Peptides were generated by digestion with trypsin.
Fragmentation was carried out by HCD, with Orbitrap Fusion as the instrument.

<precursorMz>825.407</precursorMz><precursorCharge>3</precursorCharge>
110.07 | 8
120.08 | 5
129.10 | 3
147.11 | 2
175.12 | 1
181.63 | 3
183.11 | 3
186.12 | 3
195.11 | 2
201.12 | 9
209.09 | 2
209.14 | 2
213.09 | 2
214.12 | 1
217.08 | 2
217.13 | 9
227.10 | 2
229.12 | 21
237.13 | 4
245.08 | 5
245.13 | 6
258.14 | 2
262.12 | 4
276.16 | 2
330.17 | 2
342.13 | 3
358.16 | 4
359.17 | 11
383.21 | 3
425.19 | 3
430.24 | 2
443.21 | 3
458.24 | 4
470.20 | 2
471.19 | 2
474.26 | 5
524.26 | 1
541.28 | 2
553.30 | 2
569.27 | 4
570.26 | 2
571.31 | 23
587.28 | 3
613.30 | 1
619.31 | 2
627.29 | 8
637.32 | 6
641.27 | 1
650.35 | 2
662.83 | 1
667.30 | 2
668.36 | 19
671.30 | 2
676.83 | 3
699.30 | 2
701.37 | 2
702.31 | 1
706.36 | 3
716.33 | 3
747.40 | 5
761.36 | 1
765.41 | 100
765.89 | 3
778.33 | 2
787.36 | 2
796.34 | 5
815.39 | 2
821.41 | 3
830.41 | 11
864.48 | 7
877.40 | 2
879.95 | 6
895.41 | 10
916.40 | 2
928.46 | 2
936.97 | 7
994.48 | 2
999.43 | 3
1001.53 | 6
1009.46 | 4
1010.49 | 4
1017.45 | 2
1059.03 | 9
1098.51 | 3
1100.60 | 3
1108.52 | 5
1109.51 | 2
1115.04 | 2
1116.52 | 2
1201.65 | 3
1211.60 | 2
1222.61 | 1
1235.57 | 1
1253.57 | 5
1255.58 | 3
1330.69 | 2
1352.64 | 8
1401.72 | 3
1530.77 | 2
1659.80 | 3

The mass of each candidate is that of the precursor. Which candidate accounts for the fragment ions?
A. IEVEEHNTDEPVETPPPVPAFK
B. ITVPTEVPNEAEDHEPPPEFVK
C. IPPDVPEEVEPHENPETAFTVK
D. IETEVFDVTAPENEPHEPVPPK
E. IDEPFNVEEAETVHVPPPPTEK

The answer is IDEPFNVEEAETVHVPPPPTEK, option E. Series b and y, matched ions: 2 for A, 2 for B, 2 for C, 1 for D and 26 for E.

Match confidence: 0.99
Interpreted peaks: {"110.07": "imm H", "120.08": "imm F", "129.10": "y1-H2O", "147.11": "y1", "186.12": "int NV-CO", "195.11": "int PP", "201.12": "a2", "209.09": "int EP-H2O", "209.14": "int VH-CO", "214.12": "int NV", "217.08": "int DE-CO", "217.13": "int PF-CO", "227.10": "int EP", "229.12": "b2", "237.13": "int VH", "245.08": "int DE", "245.13": "int PF", "258.14": "y2-H2O", "262.12": "int FN", "276.16": "y2", "330.17": "a3", "342.13": "int DEP", "358.16": "b3", "359.17": "int PFN", "383.21": "y7++", "458.24": "int PFNV", "474.26": "y4", "553.30": "y5-H2O", "571.31": "y5", "587.28": "int PFNVE", "619.31": "int PPPPTE", "650.35": "y6-H2O", "668.36": "y6", "699.30": "b6-NH3", "701.37": "y13++", "706.36": "y19+++", "716.33": "b6", "747.40": "y7-H2O", "765.41": "y7", "765.89": "y14++", "815.39": "b7", "821.41": "y15-H2O++", "830.41": "y15++", "864.48": "y8", "879.95": "y16++", "895.41": "b16-NH3++", "928.46": "y17-NH3++", "936.97": "y17++", "1001.53": "y9", "1010.49": "y18++", "1059.03": "y19++", "1100.60": "y10", "1115.04": "y20-NH3++", "1201.65": "y11", "1330.69": "y12", "1401.72": "y13", "1530.77": "y14", "1659.80": "y15"}